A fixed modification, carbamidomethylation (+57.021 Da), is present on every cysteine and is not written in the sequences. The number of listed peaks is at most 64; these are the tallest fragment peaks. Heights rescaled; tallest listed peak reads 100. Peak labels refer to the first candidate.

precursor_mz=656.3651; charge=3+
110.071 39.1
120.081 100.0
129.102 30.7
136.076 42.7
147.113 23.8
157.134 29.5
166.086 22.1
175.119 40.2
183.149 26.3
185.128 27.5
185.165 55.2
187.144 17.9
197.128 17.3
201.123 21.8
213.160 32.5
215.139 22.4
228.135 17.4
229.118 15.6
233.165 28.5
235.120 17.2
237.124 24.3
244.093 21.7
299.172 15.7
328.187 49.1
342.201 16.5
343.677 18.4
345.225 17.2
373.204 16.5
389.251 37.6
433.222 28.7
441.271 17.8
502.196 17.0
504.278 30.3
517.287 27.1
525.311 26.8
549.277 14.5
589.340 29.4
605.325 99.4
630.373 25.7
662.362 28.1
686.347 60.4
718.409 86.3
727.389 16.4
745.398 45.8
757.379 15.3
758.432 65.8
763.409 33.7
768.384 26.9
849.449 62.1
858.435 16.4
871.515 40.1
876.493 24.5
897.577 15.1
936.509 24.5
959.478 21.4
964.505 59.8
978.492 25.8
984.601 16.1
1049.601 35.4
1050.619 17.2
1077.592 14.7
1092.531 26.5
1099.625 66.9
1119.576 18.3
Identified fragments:
- y1+ +R, 175.119
- y3+ +GI, 345.225
- y6+ +PED, 686.347
- y6++, 343.677
- y7+ +A, 757.379
- y8+ +T, 858.435
- y9+ +T, 959.478
- b2+ +AL, 185.128
- b3+ +N, 299.172
- a2+, 157.134
Top hit: ALNALELAVLTTAPEDGIR [0.90]
Mods: none
Elemental formula: C86H147N23O29
Calculated monoisotopic mass: 1966.0735 Da
Precursor error: -0.0 ppm
Cleavages seen: 8 of 18
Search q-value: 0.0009
Observed mass: 1966.073 Da
Residues whose order the peaks leave open: A1-L2, A4-L10, P14-D16, G17-I18

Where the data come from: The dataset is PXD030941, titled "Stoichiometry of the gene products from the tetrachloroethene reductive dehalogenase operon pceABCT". The biological source of the sample is Dehalobacter restrictus. Digested with trypsin. How were the spectra acquired? On Orbitrap Exploris 480, using HCD.